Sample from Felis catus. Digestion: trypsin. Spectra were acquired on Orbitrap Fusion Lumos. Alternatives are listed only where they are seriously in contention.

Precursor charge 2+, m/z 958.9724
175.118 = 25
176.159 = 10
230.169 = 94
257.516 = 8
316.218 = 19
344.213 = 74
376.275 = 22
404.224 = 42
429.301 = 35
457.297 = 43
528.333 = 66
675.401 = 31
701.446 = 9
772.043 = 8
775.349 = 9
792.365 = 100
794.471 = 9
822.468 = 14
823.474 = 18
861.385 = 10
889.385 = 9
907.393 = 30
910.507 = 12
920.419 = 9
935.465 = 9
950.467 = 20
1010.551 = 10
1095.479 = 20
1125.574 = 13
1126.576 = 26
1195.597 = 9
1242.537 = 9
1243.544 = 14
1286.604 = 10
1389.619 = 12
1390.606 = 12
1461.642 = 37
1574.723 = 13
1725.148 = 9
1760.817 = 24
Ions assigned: 175.118 -> y1, 404.224 -> y4, 792.365 -> y7, 907.393 -> y8, 1095.479 -> y10, 1242.537 -> y11, 1389.619 -> y12, 344.213 -> b1, 457.297 -> b2, 528.333 -> b3, 675.401 -> b4, 822.468 -> b5, 1010.551 -> b7, 1125.574 -> b8, 889.385 -> y8-H2O, 316.218 -> a1, 429.301 -> a2, 794.471 -> a5, 230.169 -> whole tag, 1243.544 -> y11 isotope
Proposed peptide: (tmt)-NIAFFSTN(deam)C(cam)VEGTAR
Estimated confidence: 0.99
Lower-ranked matches: none close
Modifications: a TMT 6/10/11-plex tag on the N-terminus, deamidation on N8 and carbamidomethylation on C9 | Chemical formula: C80[13C]4H130N21[15N]O27S | Precursor error: +0.1 ppm | Bonds covered: 9 of 14 | Taxon: Felis catus | Order not shown by the fragments: S6-T7, C9-E11, G12-A14